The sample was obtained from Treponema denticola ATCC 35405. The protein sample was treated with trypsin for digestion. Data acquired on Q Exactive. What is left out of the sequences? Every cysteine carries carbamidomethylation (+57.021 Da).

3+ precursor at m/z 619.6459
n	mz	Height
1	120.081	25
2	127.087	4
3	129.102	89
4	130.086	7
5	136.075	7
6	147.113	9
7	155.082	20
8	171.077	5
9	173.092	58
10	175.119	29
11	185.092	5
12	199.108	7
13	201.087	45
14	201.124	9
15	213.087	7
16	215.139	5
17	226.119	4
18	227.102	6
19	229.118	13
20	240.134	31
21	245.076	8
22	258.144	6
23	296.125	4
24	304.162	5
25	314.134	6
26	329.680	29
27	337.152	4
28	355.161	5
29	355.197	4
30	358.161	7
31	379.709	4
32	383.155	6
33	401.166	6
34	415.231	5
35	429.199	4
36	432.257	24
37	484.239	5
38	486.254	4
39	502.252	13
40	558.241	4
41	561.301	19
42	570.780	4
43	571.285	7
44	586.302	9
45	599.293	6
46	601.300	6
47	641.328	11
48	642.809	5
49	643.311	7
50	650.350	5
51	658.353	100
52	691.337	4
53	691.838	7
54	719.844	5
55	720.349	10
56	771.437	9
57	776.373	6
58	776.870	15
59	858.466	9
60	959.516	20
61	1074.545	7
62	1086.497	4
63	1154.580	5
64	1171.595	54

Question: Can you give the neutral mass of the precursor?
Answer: Using (m/z − 1.00728) × 3, the mass is 1855.916 Da.

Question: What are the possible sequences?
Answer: AELDEKPDTSLPEKER, probability 0.99

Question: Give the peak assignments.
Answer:
175.12 → y1
304.16 → y2
432.26 → y3
561.30 → y4
658.35 → y5
329.68 → y5++
771.44 → y6
858.47 → y7
959.52 → y8
1074.55 → y9
1171.60 → y10
586.30 → y10++
650.35 → y11++
201.09 → b2
429.20 → b4
558.24 → b5
1086.50 → b10
415.23 → y3-NH3
641.33 → y5-NH3
1154.58 → y10-NH3
173.09 → a2
185.09 → internal-PD-CO
199.11 → internal-PE-CO
201.12 → internal-SL
213.09 → internal-PD
227.10 → internal-PE
229.12 → internal-LD
240.13 → internal-EK-H2O
245.08 → internal-DE
258.14 → internal-EK
296.13 → internal-PDT-H2O
314.13 → internal-PDT
355.20 → internal-EKP
358.16 → internal-ELD
401.17 → internal-PDTS
484.24 → internal-PEKE
486.25 → internal-LDEK

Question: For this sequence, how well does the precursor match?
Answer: The mass error is -0.3 ppm, as the calculated m/z is 619.6461.

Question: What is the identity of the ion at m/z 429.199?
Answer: mz=429.199; ion=b4; description=the first 4 residues (AELD), charge 1+

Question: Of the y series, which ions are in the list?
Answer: y1, y2, y3, y4, y5, y6, y7, y8, y9, y10 and y11.

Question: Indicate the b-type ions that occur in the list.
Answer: b2, b4, b5 and b10.